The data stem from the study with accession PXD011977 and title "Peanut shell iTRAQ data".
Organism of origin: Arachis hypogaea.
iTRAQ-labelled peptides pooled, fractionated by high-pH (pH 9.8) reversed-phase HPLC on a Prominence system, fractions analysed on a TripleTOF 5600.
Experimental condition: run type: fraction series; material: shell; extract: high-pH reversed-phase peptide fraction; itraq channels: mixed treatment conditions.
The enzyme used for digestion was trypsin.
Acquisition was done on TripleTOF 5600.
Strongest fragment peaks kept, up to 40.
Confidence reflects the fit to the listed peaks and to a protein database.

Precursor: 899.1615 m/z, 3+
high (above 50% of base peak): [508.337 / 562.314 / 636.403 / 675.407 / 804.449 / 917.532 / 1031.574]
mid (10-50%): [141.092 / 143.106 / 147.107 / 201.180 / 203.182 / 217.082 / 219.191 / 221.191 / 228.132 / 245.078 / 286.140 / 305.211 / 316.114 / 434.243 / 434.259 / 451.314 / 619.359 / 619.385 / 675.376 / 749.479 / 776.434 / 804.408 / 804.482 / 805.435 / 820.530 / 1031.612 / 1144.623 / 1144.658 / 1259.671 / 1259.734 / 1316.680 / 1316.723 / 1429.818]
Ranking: {"[iTRAQ8plex]-EQLELNLDGLTTDEAIQGK[iTRAQ8plex]": "99%"}
Elemental formula: C102[13C]14H195N29[15N]2O41 | Share of listed intensity explained: 63% | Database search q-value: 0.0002 | Neutral mass: 2694.463 Da
Annotation: 217.082 -> int. TD | 245.078 -> int. DE | 286.140 -> int. LDG | 316.114 -> int. DEA | 434.259 -> b1 | 451.314 -> y1 | 508.337 -> y2 | 562.314 -> b2 | 619.359 -> y3-NH3 | 636.403 -> y3 | 675.407 -> b3 | 749.479 -> y4 | 804.449 -> b4 | 820.530 -> y5 | 917.532 -> b5 | 1031.574 -> b6 | 1144.658 -> b7 | 1259.671 -> b8 | 1316.680 -> b9 | 1429.818 -> b10